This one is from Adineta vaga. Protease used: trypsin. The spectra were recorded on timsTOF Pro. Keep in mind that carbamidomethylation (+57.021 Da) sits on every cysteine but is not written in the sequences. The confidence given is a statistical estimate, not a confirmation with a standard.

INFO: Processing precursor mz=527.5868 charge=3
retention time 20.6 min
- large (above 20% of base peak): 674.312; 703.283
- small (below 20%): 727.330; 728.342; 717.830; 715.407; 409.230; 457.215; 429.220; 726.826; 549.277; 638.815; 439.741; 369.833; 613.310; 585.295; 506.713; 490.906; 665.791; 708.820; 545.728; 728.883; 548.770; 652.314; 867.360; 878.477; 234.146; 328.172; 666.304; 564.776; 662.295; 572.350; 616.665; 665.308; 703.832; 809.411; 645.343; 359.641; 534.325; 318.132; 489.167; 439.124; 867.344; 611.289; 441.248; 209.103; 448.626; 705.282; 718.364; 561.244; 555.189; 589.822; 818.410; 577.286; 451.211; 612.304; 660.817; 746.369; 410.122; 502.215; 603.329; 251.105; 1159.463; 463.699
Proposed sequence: RNGEMDYLRPDSK
Assignment confidence: near certain
Modifications: none
Elemental formula: C65H105N21O23S
Residues the ladder does not order: R1-G3, M5-D6, L8-D11
Peak identities:
y2: 234.146
b3: 328.172
a4: 429.220
y7++: 439.741
b4: 457.215
y5-NH3: 585.295
b11-H2O++: 665.308
b11-NH3++: 665.791
b11++: 674.312
b6: 703.283
y12-H2O++: 703.832
b12-H2O++: 708.820
y6: 715.407
b12++: 717.830
y7: 878.477